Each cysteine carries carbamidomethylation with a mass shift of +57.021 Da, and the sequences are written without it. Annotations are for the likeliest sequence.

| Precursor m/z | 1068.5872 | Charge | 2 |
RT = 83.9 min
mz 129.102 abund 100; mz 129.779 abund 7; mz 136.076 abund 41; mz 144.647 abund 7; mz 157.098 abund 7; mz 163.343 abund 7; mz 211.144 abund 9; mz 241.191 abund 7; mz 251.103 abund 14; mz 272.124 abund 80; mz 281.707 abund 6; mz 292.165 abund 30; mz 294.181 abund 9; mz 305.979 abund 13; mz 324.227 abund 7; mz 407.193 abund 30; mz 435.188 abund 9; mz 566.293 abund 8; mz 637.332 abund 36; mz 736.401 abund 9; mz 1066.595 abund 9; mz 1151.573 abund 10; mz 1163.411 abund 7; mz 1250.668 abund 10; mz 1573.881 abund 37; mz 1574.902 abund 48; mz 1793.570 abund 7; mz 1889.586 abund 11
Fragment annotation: 294.181 y2, 566.293 y5, 637.332 y6, 736.401 y7, 1250.668 y12, 1573.881 y15, 157.098 b2, 272.124 b3, 435.188 b4, 129.102 a2, 407.193 a4, 211.144 internal-PL, 292.165 internal-YK, 324.227 internal-PLI, 136.076 imm(Y)
Proposed peptide: GVDYKPLIVSTQVVAGTNFK (prob. 90%)
Calculated mass: 2135.1627 Da
Share of listed intensity explained: 73%
Backbone bonds with an ion: 9 of 19
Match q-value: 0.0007
Protein match: Cystatin domain-containing protein (CD630_05870, Q189C9)
Location: 31-50
Taxon: Clostridioides difficile
Measured neutral mass: 2135.160 Da
Order not shown by the fragments: G1-V2, P6-I8, V9-V13, G16-N18, F19-K20

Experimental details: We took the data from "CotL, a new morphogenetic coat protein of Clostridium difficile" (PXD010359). The analysed material came from Clostridioides difficile 630. The sample: strain: 630; material: spores; extract: total spore proteins, urea 8 M. Cleaved with trypsin. The peptide ions were fragmented by HCD; the mass spectrometer was Q Exactive HF.